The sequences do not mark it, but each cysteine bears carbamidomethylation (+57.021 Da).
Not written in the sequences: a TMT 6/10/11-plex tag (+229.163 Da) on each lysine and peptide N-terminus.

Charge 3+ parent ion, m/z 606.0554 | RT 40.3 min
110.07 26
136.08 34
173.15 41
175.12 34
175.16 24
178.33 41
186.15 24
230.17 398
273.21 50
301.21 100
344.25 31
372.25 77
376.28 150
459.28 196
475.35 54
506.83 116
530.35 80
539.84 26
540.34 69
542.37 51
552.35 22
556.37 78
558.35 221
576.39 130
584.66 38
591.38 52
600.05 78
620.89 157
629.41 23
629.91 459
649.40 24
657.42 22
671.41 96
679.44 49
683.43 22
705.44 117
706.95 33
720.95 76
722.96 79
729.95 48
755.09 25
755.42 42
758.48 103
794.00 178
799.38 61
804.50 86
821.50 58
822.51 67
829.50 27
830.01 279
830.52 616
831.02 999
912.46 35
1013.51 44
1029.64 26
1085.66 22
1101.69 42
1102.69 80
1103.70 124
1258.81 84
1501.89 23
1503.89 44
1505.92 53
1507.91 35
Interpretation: AASVPKVETVK [confident, 99%]
PTMs: only the fixed ones
Molecular formula: C74[13C]12H149N16[15N]3O22
Precursor error: +0.3 ppm
Explained intensity: 48%
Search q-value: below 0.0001
Source protein: Eukaryotic translation initiation factor 5 (EIF5, P55010)
Protein positions: 408-418
Protein's organism: Homo sapiens
Measured neutral mass: 1815.144 Da
Residues the ladder does not order: P5-K6
Fragment annotation:
y7++ 629.91
tag ion 230.17
b4 558.35
b3 459.28
b8++ 620.89
y1 376.28
y3 576.39
y4 705.44
b6++ 506.83
y10++ 758.48
b1 301.21
b9++ 671.41
y5 804.50
y7 1258.81
a4 530.35
y9++ 722.96
b7++ 556.37
parent-H2O+++ 600.05
b2 372.25
b10++ 720.95
b4-H2O 540.34
y2 475.35
a1 273.21
y8++ 679.44
a2 344.25
int. PKVE 683.43

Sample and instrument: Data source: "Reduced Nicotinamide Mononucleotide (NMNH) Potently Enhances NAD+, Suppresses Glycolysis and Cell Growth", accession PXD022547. Organism of origin: Homo sapiens. enzyme=trypsin. The instrument was Orbitrap Fusion Lumos, and the fragmentation method was HCD.